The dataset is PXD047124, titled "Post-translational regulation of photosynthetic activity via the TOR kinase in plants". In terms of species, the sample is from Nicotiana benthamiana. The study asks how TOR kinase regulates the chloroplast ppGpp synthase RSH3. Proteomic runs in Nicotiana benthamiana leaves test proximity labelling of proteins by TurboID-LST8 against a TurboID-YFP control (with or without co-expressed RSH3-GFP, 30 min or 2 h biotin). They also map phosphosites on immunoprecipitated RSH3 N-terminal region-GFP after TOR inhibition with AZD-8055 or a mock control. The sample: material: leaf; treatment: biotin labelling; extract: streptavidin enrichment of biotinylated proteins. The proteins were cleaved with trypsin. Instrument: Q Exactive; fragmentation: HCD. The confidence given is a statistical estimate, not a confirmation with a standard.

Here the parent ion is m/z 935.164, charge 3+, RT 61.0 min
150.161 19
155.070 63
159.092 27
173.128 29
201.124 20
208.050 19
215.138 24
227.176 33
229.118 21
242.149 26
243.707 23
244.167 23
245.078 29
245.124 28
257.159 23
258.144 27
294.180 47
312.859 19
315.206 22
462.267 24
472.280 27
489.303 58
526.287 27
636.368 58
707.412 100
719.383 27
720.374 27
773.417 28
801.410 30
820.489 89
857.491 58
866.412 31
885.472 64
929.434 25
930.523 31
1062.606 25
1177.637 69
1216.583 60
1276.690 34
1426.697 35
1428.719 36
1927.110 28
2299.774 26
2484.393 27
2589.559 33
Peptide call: ISTGIWNISDEPLTVDEILAFTLQK
Reliability: secure, 99%
Not ruled out: -
Calculated monoisotopic mass: 2802.4691 Da
Share of listed intensity explained: 55%
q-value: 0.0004
Order not shown by the fragments: I1-S2, T3-I5, W6-I8, S9-E11, P12-L13, E17-I18, T22-K25
Peak assignments:
m/z 159.09: imm(W)
m/z 173.13: a2+
m/z 201.12: b2+
m/z 215.14: int(LT)
m/z 227.18: int(IL)
m/z 242.15: int(LQ)
m/z 245.08: int(DE)
m/z 257.16: y2-H2O+
m/z 258.14: y2-NH3+
m/z 472.28: b5+
m/z 489.30: y4+
m/z 526.29: int(PLTVD)
m/z 636.37: y5+
m/z 707.41: y6+
m/z 820.49: y7+
m/z 885.47: b8+
m/z 1062.61: y9+
m/z 1177.64: y10+
m/z 1216.58: b11+
m/z 1276.69: y11+
m/z 1426.70: b13+